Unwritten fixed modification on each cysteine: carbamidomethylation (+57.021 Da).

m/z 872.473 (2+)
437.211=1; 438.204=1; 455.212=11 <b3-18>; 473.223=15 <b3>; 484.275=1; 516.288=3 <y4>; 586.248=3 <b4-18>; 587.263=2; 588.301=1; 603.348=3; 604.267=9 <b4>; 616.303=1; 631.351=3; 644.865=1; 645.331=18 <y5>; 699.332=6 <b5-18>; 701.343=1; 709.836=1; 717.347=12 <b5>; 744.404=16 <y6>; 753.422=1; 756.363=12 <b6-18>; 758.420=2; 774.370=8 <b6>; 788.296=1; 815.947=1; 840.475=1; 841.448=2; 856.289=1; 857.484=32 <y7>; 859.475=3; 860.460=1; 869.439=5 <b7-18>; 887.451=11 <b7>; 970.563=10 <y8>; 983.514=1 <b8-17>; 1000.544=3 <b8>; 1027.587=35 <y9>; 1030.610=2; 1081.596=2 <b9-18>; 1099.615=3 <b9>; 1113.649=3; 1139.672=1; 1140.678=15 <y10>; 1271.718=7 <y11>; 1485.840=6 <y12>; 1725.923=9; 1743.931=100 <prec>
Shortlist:
- EEK[hydroxyisobutyryl]MLGILVENQVR | very likely
PTMs: hydroxyisobutyrylation on K3
Share of listed intensity explained: 88%
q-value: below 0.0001
From protein: D-glutamate cyclase, mitochondrial (Dglucy, Q8BH86)
Location: 569-582
Organism: Mus musculus
Order not shown by the fragments: N11-R14

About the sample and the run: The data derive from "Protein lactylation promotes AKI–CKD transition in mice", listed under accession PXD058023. Sample source (organism): Mus musculus. Sample conditions: material: kidney. Cleavage enzyme: trypsin. Instrument of acquisition: timsTOF Pro. Fragment m/z values are singly charged equivalents where a charge could be assigned, and as recorded otherwise.